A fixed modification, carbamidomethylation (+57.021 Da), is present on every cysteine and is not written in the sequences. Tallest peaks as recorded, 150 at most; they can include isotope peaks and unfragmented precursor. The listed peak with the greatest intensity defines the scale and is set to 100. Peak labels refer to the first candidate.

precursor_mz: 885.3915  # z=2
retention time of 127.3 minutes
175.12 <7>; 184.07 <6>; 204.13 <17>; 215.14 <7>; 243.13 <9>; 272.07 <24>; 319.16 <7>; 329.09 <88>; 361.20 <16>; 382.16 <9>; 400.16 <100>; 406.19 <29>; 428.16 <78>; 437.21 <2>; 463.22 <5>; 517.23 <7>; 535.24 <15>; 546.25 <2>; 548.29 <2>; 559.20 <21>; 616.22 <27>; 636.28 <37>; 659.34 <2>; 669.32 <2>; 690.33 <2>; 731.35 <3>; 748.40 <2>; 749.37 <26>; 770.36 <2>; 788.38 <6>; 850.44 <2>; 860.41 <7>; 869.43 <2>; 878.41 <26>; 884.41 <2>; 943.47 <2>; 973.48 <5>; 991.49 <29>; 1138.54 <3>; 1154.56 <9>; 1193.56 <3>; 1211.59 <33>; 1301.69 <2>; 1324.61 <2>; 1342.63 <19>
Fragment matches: 204.13: y2 +GK, 319.16: y3 +D, 406.19: y4 +S, 535.24: y5 +E, 636.28: y6 +T, 749.37: y7 +L, 878.41: y8 +E, 991.49: y9 +L, 1154.56: y10 +Y, 1211.59: y11 +G, 1342.63: y12 +M, 272.07: b2 +CQ[Ammonia-loss], 329.09: b3 +G, 428.16: b4 +V, 559.20: b5 +M, 616.22: b6 +G, 517.23: y5-H2O, 731.35: y7-H2O, 860.41: y8-H2O, 973.48: y9-H2O, 1193.56: y11-H2O, 1324.61: y12-H2O, 400.16: a4, 215.14: int(LT), 243.13: int(LE), 463.22: int(GYLE)
Shortlist: {"CQ[Ammonia-loss]GVMGYLELTESDGK": "75%"}
Measured neutral mass: 1768.768 Da

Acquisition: In terms of species, the sample is from Salmo salar. Sample details: material: blood plasma. Protease used: trypsin. Measured on Q Exactive.